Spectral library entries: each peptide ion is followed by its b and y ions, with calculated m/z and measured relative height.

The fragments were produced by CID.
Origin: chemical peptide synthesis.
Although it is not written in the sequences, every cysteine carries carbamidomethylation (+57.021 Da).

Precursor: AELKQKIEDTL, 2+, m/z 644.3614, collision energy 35
201.087;104 "b(2)"
233.150;66 "y(2)"
314.171;114 "b(3)"
348.177;39 "y(3)"
406.255;19 "b(7)²⁺"
442.266;88 "b(4)"
470.777;116 "b(8)²⁺"
477.219;14 "y(4)"
487.779;140 "y(8)²⁺"
528.290;338 "b(9)²⁺"
544.322;1000 "y(9)²⁺"
570.325;222 "b(5)"
578.814;403 "b(10)²⁺"
590.303;61 "y(5)"
698.420;107 "b(6)"
718.398;126 "y(6)"
811.504;226 "b(7)"
846.457;324 "y(7)"
940.546;179 "b(8)"
974.552;136 "y(8)"
1055.573;132 "b(9)"
1087.636;52 "y(9)"
1156.621;6 "b(10)"

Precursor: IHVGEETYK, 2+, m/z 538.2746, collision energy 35
204.124;1 "b(4)²⁺"
251.150;413 "b(2)"
310.176;15 "y(2)"
333.166;3 "b(6)²⁺"
350.219;238 "b(3)"
363.669;1 "y(6)²⁺"
407.240;8 "b(4)"
411.224;33 "y(3)"
413.203;1 "y(7)²⁺"
465.222;5 "b(8)²⁺"
481.733;596 "y(8)²⁺"
540.266;1 "y(4)"
665.325;29 "b(6)"
669.309;19 "y(5)"
726.330;469 "y(6)"
766.373;14 "b(7)"
825.399;1000 "y(7)"
929.436;22 "b(8)"
962.458;9 "y(8)"

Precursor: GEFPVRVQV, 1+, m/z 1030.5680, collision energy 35
334.140;3 "b(3)"
345.213;2 "y(3)"
431.193;5 "b(4)"
501.314;15 "y(4)"
530.261;7 "b(5)"
600.383;4 "y(5)"
686.362;85 "b(6)"
697.436;67 "y(6)"
785.430;30 "b(7)"
844.504;1000 "y(7)"
913.489;71 "b(8)"
973.547;4 "y(8)"

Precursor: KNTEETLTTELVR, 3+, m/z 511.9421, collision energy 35
175.119;186 "y(1)"
194.139;1 "y(3)²⁺"
237.121;15 "b(4)²⁺"
243.145;40 "b(2)"
258.661;26 "y(4)²⁺"
274.187;513 "y(2)"
309.184;247 "y(5)²⁺"
344.193;26 "b(3)"
352.167;101 "b(6)²⁺"
359.708;519 "y(6)²⁺"
387.271;601 "y(3)"
408.709;425 "b(7)²⁺"
416.250;129 "y(7)²⁺"
459.232;660 "b(8)²⁺"
466.774;96 "y(8)²⁺"
473.235;41 "b(4)"
516.314;126 "y(4)"
531.295;39 "y(9)²⁺"
574.278;543 "b(10)²⁺"
602.278;106 "b(5)"
617.362;849 "y(5)"
630.820;848 "b(11)²⁺"
646.341;219 "y(11)²⁺"
680.354;601 "b(12)²⁺"
703.326;287 "b(6)"
703.362;287 "y(12)²⁺"
718.409;1000 "y(6)"
816.410;346 "b(7)"
831.493;29 "y(7)"
917.457;143 "b(8)"
932.541;3 "y(8)"
1018.505;17 "b(9)"
1147.548;15 "b(10)"
1260.632;9 "b(11)"

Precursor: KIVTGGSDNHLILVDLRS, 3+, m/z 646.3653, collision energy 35
188.121;1 "y(3)²⁺"
242.186;30 "b(2)"
262.151;17 "y(2)"
295.169;3 "y(5)²⁺"
322.192;9 "b(7)²⁺"
341.255;35 "b(3)"
375.235;569 "y(3)"
408.253;12 "y(7)²⁺"
442.302;42 "b(4)"
490.262;87 "y(4)"
499.324;49 "b(5)"
505.257;381 "b(10)²⁺"
533.324;74 "y(9)²⁺"
556.345;74 "b(6)"
561.799;392 "b(11)²⁺"
589.330;298 "y(5)"
590.346;272 "y(10)²⁺"
618.341;729 "b(12)²⁺"
674.883;276 "b(13)²⁺"
691.375;45 "y(12)²⁺"
702.414;355 "y(6)"
719.886;51 "y(13)²⁺"
724.417;171 "b(14)²⁺"
748.397;143 "y(14)²⁺"
758.404;118 "b(8)"
781.930;1000 "b(15)²⁺"
798.921;313 "y(15)²⁺"
815.499;495 "y(7)"
838.473;72 "b(16)²⁺"
848.455;708 "y(16)²⁺"
872.447;68 "b(9)"
904.997;754 "y(17)²⁺"
916.523;81 "b(17)²⁺"
928.583;122 "y(8)"
1009.506;43 "b(10)"
1065.641;16 "y(9)"
1122.590;30 "b(11)"
1179.684;17 "y(10)"
1235.674;9 "b(12)"
1381.743;1 "y(12)"
1438.765;1 "y(13)"
1495.786;2 "y(14)"

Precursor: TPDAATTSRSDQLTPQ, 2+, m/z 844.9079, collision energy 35
244.129;183 "y(2)"
314.135;9 "b(3)"
345.177;91 "y(3)"
385.172;12 "b(4)"
451.222;3 "b(9)²⁺"
456.209;22 "b(5)"
458.261;35 "y(4)"
472.743;1 "y(8)²⁺"
516.259;2 "y(9)²⁺"
552.252;14 "b(11)²⁺"
557.257;11 "b(6)"
586.320;45 "y(5)"
616.281;19 "b(12)²⁺"
617.307;3 "y(11)²⁺"
658.304;10 "b(7)"
672.823;17 "b(13)²⁺"
688.344;6 "y(13)²⁺"
701.346;43 "y(6)"
723.347;180 "b(14)²⁺"
745.336;13 "b(8)"
771.873;67 "b(15)²⁺"
788.378;118 "y(7)"
794.384;15 "y(15)²⁺"
901.437;152 "b(9)"
944.480;43 "y(8)"
988.469;129 "b(10)"
1031.512;58 "y(9)"
1103.496;152 "b(11)"
1132.559;62 "y(10)"
1231.555;140 "b(12)"
1233.607;91 "y(11)"
1304.644;25 "y(12)"
1344.639;241 "b(13)"
1375.681;20 "y(13)"
1445.687;1000 "b(14)"
1490.708;4 "y(14)"
1542.740;2 "b(15)"

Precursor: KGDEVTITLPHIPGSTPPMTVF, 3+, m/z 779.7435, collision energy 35
265.134;25 "b(5)²⁺"
265.155;25 "y(2)"
301.151;1 "b(3)"
366.202;20 "y(3)"
422.724;2 "b(8)²⁺"
430.193;3 "b(4)"
479.266;5 "b(9)²⁺"
497.243;3 "y(4)"
529.262;7 "b(5)"
594.296;20 "y(5)"
596.322;43 "b(11)²⁺"
630.309;7 "b(6)"
642.326;15 "y(12)²⁺"
652.864;298 "b(12)²⁺"
691.348;836 "y(6)"
701.390;13 "b(13)²⁺"
743.393;28 "b(7)"
747.395;57 "y(14)²⁺"
773.417;2 "b(15)²⁺"
792.396;26 "y(7)"
797.919;18 "y(15)²⁺"
823.941;1000 "b(16)²⁺"
844.441;27 "b(8)"
854.461;7 "y(16)²⁺"
872.467;37 "b(17)²⁺"
879.428;15 "y(8)"
936.450;9 "y(9)"
954.519;6 "y(18)²⁺"
957.525;54 "b(9)"
986.514;368 "b(19)²⁺"
1019.040;19 "y(19)²⁺"
1033.502;49 "y(10)"
1037.038;541 "b(20)²⁺"
1054.578;9 "b(10)"
1076.553;2 "y(20)²⁺"
1086.572;381 "b(21)²⁺"
1105.064;37 "y(21)²⁺"
1146.586;2 "y(11)"
1191.637;5 "b(11)"
1283.645;1 "y(12)"
1304.721;12 "b(12)"
1380.698;13 "y(13)"
1594.830;1 "y(15)"

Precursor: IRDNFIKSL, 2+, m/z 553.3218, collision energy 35
219.134;122 "y(2)"
270.192;12 "b(2)"
304.194;1 "y(5)²⁺"
323.669;7 "b(5)²⁺"
347.229;149 "y(3)"
361.216;1 "y(6)²⁺"
380.211;6 "b(6)²⁺"
385.219;66 "b(3)"
444.259;54 "b(7)²⁺"
460.313;43 "y(4)"
487.775;677 "b(8)²⁺"
496.780;195 "y(8)²⁺"
499.262;22 "b(4)"
607.381;5 "y(5)"
646.331;153 "b(5)"
721.424;44 "y(6)"
759.415;1000 "b(6)"
836.451;16 "y(7)"
887.510;391 "b(7)"
974.542;3 "b(8)"
992.552;4 "y(8)"

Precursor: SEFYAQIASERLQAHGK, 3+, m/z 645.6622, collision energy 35
204.134;1 "y(2)"
217.082;55 "b(2)"
327.190;1 "y(6)²⁺"
341.193;2 "y(3)"
364.150;39 "b(3)"
405.241;7 "y(7)²⁺"
412.230;7 "y(4)"
469.762;3 "y(8)²⁺"
513.278;65 "y(9)²⁺"
527.214;24 "b(4)"
540.289;7 "y(5)"
548.797;39 "y(10)²⁺"
598.251;15 "b(5)"
605.339;29 "y(11)²⁺"
653.373;3 "y(6)"
669.368;87 "y(12)²⁺"
698.349;4 "b(12)²⁺"
704.886;266 "y(13)²⁺"
726.309;9 "b(6)"
762.378;6 "b(13)²⁺"
786.418;377 "y(14)²⁺"
797.897;4 "b(14)²⁺"
809.474;3 "y(7)"
839.393;13 "b(7)"
859.952;1000 "y(15)²⁺"
894.937;17 "b(16)²⁺"
910.430;19 "b(8)"
924.474;4 "y(16)²⁺"
938.517;1 "y(8)"
997.463;1 "b(9)"
1025.549;1 "y(9)"
1096.586;1 "y(10)"
1126.505;1 "b(10)"
1209.670;1 "y(11)"

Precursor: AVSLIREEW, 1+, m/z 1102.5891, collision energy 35
371.229;27 "b(4)"
463.182;4 "y(3)"
484.313;49 "b(5)"
619.283;58 "y(4)"
640.414;261 "b(6)"
732.367;47 "y(5)"
769.457;213 "b(7)"
845.452;66 "y(6)"
898.499;1000 "b(8)"
932.484;59 "y(7)"
1031.552;15 "y(8)"